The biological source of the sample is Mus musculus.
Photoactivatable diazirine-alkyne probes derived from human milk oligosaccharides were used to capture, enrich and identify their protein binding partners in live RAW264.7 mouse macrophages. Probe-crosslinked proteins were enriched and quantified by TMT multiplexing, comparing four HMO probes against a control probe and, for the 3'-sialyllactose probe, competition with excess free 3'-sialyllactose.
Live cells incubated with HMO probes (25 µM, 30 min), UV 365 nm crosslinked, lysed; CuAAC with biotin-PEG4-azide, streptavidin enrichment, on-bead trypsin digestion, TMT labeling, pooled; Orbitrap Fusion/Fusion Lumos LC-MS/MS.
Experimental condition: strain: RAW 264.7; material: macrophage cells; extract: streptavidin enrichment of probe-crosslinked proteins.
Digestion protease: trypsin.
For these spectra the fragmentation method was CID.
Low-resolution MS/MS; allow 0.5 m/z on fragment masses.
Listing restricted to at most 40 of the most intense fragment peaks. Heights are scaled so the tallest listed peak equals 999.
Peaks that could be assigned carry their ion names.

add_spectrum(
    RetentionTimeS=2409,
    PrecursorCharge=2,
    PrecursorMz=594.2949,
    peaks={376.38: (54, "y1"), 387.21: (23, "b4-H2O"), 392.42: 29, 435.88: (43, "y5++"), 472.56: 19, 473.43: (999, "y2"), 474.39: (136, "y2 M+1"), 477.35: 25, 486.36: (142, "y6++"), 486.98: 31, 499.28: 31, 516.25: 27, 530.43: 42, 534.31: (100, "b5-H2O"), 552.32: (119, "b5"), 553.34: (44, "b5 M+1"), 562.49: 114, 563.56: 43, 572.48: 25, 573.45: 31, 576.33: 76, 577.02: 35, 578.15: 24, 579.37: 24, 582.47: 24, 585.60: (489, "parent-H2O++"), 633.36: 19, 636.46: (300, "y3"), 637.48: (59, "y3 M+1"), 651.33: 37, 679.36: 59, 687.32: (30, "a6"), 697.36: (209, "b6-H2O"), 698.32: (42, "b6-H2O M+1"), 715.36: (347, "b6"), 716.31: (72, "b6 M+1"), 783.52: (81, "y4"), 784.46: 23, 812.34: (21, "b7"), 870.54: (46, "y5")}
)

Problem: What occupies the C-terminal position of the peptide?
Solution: Lysine, written K.

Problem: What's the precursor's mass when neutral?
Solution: Evaluating 2 × (m/z − 1.00728) gives 1186.575 Da.

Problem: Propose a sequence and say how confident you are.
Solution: TDTSM[Oxidation]YPK[TMT6plex]
Estimated confidence: 0.99

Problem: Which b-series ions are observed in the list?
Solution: b5, b6 and b7.

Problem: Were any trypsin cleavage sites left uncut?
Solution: No missed cleavages.

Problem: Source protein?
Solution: Beta-glucuronidase (Gusb, P12265), residues 189 to 196.